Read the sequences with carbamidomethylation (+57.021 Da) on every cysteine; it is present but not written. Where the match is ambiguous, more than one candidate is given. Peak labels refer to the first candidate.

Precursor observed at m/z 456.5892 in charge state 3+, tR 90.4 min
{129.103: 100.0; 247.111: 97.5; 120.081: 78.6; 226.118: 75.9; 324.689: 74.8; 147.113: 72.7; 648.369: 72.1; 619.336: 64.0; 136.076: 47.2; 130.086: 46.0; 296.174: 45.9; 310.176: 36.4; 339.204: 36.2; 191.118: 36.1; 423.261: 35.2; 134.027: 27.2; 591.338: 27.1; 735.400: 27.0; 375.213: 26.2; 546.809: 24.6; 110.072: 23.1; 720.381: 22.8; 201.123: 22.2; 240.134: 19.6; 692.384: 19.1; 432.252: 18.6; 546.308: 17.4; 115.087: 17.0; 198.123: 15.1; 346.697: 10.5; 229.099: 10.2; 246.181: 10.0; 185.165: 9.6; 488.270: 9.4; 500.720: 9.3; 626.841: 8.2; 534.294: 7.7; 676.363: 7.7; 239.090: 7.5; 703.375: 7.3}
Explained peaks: 147.113 y1 +K, 310.176 y2 +Y, 423.261 y3 +I, 648.369 y5 +PQ, 324.689 y5(2+), 375.213 b3 +AFR, 619.336 b5 +PF, 720.381 b6 +T, 129.103 y1-18, 130.086 y1-17, 534.294 y4-17, 488.270 y8-18(2+), 191.118 a2, 591.338 a5, 692.384 a6, 198.123 internal PQ-28, 226.118 internal PQ, 339.204 internal PQI, 120.081 Imm-F, 136.076 Imm-Y
Proposed peptide: AFRPFTPQIYK, probability 0.99
Modified residues: none
Calculated mass: 1366.7398 Da
Error: +4.4 ppm
Matched intensity: 68%
Protein: Lipopolysaccharide-binding protein (Lbp, Q61805)
Residues: 320-330

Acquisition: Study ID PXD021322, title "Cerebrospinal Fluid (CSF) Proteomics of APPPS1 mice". The sample originates from Mus musculus. The study explores proteome changes in the cerebrospinal fluid of APPPS1 transgenic mice, a model of β-amyloidosis, across age and disease. The aim is to relate cerebrospinal fluid protein changes to disease-state microglia signatures. The proteins were cleaved with trypsin. The mass spectrometer used was Q Exactive, with HCD as the fragmentation method.